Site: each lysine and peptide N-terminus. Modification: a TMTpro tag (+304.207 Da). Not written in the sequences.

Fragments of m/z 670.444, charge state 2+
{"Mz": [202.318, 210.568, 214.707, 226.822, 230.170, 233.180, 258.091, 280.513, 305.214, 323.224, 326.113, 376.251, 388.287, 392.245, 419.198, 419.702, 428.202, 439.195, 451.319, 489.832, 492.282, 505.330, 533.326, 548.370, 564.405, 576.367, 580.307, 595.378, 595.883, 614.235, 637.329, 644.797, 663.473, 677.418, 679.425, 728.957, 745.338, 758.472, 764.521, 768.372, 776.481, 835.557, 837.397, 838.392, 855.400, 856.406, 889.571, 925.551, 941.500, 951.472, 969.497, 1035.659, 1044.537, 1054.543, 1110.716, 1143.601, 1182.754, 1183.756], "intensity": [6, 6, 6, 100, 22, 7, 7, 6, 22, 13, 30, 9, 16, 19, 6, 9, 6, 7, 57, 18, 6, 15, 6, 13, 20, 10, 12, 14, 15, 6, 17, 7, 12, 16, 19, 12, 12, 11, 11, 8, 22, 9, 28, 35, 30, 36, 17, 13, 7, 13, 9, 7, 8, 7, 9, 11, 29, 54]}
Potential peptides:
  SIATVLK	99%
Mods: only the fixed ones
Chemical formula: C49[13C]14H112N10[15N]4O16
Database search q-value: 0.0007
Protein: Uncharacterized protein (Bd1270, Q6MNI4)
Position in protein: 31-37
Organism: Bdellovibrio bacteriovorus
Peak identities: 451.319 is y1 | 564.405 is y2 | 663.473 is y3 | 764.521 is y4 | 835.557 is y5 | 392.245 is b1 | 505.330 is b2 | 576.367 is b3 | 677.418 is b4 | 776.481 is b5 | 889.571 is b6 | 758.472 is b5-H2O | 548.370 is a3 | 305.214 is intact tag

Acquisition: The sample is from Bdellovibrio bacteriovorus HD100. Recorded for this sample: strain: HD100 and K-12 MG1655; material: cell pellet; genotype: wild type; medium: Ca/HEPES buffer. Digestion of the proteins employed trypsin. The mass spectrometer was Orbitrap Fusion Lumos.